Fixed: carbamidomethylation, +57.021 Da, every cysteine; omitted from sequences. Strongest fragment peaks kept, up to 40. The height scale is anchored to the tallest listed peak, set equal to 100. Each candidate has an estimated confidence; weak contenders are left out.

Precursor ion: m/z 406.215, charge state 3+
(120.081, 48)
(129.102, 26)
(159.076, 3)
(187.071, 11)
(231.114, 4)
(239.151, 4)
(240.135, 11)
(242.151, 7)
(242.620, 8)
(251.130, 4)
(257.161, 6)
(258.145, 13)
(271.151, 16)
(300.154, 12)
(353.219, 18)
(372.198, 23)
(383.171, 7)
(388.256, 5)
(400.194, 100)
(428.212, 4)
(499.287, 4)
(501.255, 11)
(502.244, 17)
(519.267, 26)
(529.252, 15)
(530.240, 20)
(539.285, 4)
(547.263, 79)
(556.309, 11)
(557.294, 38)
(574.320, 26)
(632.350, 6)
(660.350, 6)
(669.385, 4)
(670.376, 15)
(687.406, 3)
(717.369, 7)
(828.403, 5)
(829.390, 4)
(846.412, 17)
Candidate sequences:
  RNEFLGELQ[Ammonia-loss]K - 0.70
Annotation: 400.194 [b3], 547.263 [b4], 120.081 [imm F], 557.294 [y5], 519.267 [a4], 129.102 [y1-H2O], 372.198 [a3], 530.240 [b4-NH3], 353.219 [y3-H2O], 846.412 [b7], 271.151 [b2], 670.376 [y6], 529.252 [b4-H2O], 258.145 [y2], 300.154 [LGE internal], 240.135 [y2-H2O], 187.071 [GE internal], 383.171 [b3-NH3], 717.369 [b6], 660.350 [b5], 632.350 [a5], 828.403 [b7-H2O], 829.390 [b7-NH3], 539.285 [y5-H2O], 159.076 [GE-CO internal]

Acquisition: Sample from Rattus norvegicus. Digested with trypsin. Mass spectrometer: Orbitrap Exploris 480. Fragmentation method: HCD.